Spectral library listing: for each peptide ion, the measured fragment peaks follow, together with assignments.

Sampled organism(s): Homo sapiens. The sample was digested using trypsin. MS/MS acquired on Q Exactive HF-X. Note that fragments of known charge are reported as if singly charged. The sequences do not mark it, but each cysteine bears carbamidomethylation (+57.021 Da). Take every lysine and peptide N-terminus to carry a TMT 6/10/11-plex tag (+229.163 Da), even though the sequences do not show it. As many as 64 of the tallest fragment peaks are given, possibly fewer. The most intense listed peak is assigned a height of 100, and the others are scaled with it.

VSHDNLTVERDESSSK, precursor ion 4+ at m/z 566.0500
* 110.072[100] = immonium H
* 112.087[2] = immonium R-NH3
* 159.092[8]
* 167.093[3]
* 175.120[9]
* 195.088[6]
* 214.313[3]
* 230.171[11] = tag ion
* 255.146[16]
* 272.173[9]
* 329.194[4]
* 329.239[3] = b1
* 345.198[12]
* 373.221[11]
* 376.277[3] = y1
* 402.220[2]
* 416.272[7] = b2
* 418.251[4]
* 446.246[19]
* 499.273[4]
* 502.263[6]
* 525.336[11] = a3
* 539.769[4]
* 548.774[7]
* 553.331[6] = b3
* 556.297[2]
* 560.325[3]
* 572.326[10]
* 573.301[20]
* 596.373[2]
* 600.321[89]
* 668.358[12] = b4
* 693.390[3]
* 709.384[46]
* 737.380[29]
* 754.406[3] = a5
* 759.381[8]
* 766.407[4]
* 782.402[8] = b5
* 794.401[22]
* 816.402[16]
* 835.429[3]
* 853.439[5]
* 863.423[7]
* 881.435[8]
* 903.435[18]
* 916.430[4]
* 920.445[8]
* 938.455[11]
* 942.446[5]
* 960.457[42]
* 1097.512[7]
* 1119.497[3]
* 1124.536[3]
* 1195.571[4]
* 1251.590[3]
* 1265.657[5] = y9
* 1366.705[11] = y10
* 1472.752[3]
* 1479.790[3] = y11
* 1593.833[3] = y12
* 1660.805[4]
* 1678.820[9]
* 1696.831[9]
Certainty: very strong

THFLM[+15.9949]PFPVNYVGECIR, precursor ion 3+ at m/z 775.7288
* 101.071[7]
* 110.071[25] = immonium H
* 120.081[63] = immonium F
* 136.076[18] = immonium Y
* 158.093[8] = y1-NH3
* 159.092[6]
* 169.098[6]
* 169.134[20] = internal PV-CO
* 173.150[10]
* 175.119[40] = y1
* 176.160[6]
* 181.098[6]
* 186.088[6]
* 186.153[5]
* 188.160[5]
* 197.093[5]
* 197.129[11] = internal PV
* 217.134[36]
* 230.171[94] = tag ion
* 234.643[8] = b2++
* 245.096[7] = internal M[+15.9949]P
* 248.181[14]
* 250.120[5]
* 254.149[5]
* 287.197[9]
* 303.224[9] = a1
* 311.172[18] = internal PVN
* 326.147[9]
* 331.219[29] = b1
* 343.173[6]
* 347.103[5] = internal GEC
* 376.277[16]
* 440.283[6] = a2
* 444.304[9]
* 446.241[6]
* 448.235[7] = y3
* 468.278[58] = b2
* 473.329[6]
* 474.236[8] = internal PVNY
* 559.330[29]
* 587.352[21] = a3
* 615.347[100] = b3
* 634.299[13] = y5
* 700.436[22] = a4
* 728.431[71] = b4
* 730.423[29]
* 733.369[9] = y6
* 811.468[34] = b5-CH4SO
* 821.427[19]
* 875.467[82] = b5
* 892.464[12]
* 896.431[9] = y7
* 992.519[25]
* 1005.548[5]
* 1010.474[19] = y8
* 1027.596[14]
* 1074.570[6]
* 1091.593[13]
* 1107.541[14]
* 1206.597[60] = y10
* 1220.628[7]
* 1393.715[38]
* 1450.715[8] = y12
* 1532.828[8]
Certainty: very strong